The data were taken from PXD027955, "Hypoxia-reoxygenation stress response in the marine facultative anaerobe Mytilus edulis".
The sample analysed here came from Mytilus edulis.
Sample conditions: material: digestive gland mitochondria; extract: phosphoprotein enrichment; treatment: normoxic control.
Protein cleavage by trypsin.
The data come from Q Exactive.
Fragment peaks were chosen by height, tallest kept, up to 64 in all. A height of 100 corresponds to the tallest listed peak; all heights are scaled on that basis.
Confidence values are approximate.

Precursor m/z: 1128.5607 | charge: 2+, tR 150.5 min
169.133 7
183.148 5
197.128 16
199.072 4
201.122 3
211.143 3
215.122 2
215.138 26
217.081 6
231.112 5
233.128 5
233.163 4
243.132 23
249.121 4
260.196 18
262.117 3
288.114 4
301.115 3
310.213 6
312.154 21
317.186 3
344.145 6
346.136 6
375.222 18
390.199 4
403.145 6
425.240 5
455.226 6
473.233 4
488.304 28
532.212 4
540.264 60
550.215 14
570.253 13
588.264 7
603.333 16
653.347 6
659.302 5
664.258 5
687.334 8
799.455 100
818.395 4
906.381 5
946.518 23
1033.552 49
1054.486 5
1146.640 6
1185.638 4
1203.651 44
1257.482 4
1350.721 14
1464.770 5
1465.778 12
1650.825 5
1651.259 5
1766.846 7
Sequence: ELFTDADNFGISFPVDLDIK
Chance of being right: 99%
Lower-ranked matches: none
Elemental formula: C104H154N22O34
Theoretical neutral mass: 2255.0998 Da
Intensity explained: 82%
Backbone bonds with an ion: 14 of 19
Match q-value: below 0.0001
From protein: Phospholipid scramblase (MEDL_49579, A0A8S3U0V9)
Location: 250-269
Annotated peaks:
y2: 260.196
y3: 375.222
y4: 488.304
y5: 603.333
y7: 799.455
y8: 946.518
y9: 1033.552
y10: 1146.640
y11: 1203.651
y12: 1350.721
y13: 1464.770
y15: 1650.825
b2: 243.132
b3: 390.199
b8: 906.381
y11-H2O: 1185.638
b4-H2O: 473.233
b5-H2O: 588.264
b6-H2O: 659.302
a2: 215.138
internal PV-CO: 169.133
internal PV: 197.128
internal TD-H2O: 199.072
internal IS: 201.122
internal TD: 217.081
internal FT-H2O: 231.112
internal FT: 249.121
internal NF: 262.117
internal ADN: 301.115
internal PVD: 312.154
internal DLD: 344.145
internal TDAD: 403.145
internal PVDL: 425.240
internal PVDLD: 540.264
internal PVDLDI: 653.347